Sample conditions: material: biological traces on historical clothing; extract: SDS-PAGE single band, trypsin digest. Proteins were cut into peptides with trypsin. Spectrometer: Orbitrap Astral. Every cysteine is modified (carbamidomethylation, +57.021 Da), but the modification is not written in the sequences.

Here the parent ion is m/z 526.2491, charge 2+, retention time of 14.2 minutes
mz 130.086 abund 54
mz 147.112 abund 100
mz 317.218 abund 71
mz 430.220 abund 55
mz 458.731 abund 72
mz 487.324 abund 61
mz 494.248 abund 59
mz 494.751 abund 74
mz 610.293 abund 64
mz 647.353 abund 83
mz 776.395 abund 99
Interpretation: AGM[Oxidation]ECGLAVK - 99%
Bond coverage: 5 of 9
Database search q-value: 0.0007
Assignments: y1-NH3 (130.086); y1 (147.112); y3 (317.218); y5 (487.324); precursor-CH4SO++ (494.248); precursor-CH4SO++ 13C (494.751); y6 (647.353); y7 (776.395)